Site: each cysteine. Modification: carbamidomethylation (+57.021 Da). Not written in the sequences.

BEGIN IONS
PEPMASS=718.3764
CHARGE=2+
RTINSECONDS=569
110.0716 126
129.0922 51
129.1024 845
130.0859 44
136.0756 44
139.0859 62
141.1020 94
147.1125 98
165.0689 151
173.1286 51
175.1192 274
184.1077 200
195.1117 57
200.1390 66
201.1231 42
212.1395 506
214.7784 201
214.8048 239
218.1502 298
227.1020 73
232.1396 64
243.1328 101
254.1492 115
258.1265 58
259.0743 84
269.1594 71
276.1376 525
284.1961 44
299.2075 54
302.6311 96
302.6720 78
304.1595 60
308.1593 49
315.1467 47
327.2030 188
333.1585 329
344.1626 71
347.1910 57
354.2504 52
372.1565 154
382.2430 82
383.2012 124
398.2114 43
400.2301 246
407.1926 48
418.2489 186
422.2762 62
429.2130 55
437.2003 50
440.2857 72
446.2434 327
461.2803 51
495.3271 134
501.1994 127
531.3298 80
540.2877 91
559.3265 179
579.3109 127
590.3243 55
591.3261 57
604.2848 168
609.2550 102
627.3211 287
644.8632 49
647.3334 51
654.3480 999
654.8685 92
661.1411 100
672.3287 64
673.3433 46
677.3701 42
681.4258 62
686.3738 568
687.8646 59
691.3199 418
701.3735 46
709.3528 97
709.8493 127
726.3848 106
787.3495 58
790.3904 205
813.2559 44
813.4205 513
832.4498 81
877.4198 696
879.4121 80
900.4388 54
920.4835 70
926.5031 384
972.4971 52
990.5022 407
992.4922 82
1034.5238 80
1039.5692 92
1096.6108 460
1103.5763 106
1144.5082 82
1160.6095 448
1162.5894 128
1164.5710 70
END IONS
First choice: M(+15.99)KGLLSVSGM(+15.99)PQR (99%)
Mods: oxidation on M1 and oxidation on M10 | Mass error: +4.1 ppm | Explained intensity: 52% | Cleavages seen: 9 of 12 | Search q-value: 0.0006 | Protein match: CobW C-terminal domain-containing protein (LOC100836558, I1IDJ6) | Position in protein: 377-389 | Neutral mass: 1434.738 Da
Ion assignments: y1 (175.1192), y3 (400.2301), y5 (604.2848), y6 (691.3199), y7 (790.3904), y8 (877.4198), y9 (990.5022), y11 (1160.6095), b2 (276.1376), b3 (333.1585), b4 (446.2434), b5 (559.3265), y3-NH3 (383.2012), y5-CH4SO (540.2877), y6-CH4SO (627.3211), y7-CH4SO (726.3848), y8-CH4SO (813.4205), y9-CH4SO (926.5031), y9-H2O (972.4971), y11-CH4SO (1096.6108), b2-CH4SO (212.1395), b2-H2O (258.1265), b3-CH4SO (269.1594), b3-H2O (315.1467), b4-CH4SO (382.2430), b4-NH3 (429.2130), b5-CH4SO (495.3271), b7-CH4SO (681.4258), a4 (418.2489), a5 (531.3298), p-CH4SO²⁺ (686.3738), internal-GLL (284.1961), internal-KGL (299.2075)
Probably co-isolated: KYDEIDAAPEER/2 at m/z 718.34, with y2 (304.1595), b3 (407.1926), y6 (672.3287), y8 (900.4388), y10 (1144.5082)

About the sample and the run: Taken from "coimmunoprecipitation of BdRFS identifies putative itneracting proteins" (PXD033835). The sample comes from Brachypodium distachyon. Sample conditions: material: leaf; health: healthy; extract: co-immunoprecipitation eluate, in-gel trypsin digest. Peptides were generated by digestion with trypsin. These are HCD spectra acquired on Q Exactive HF.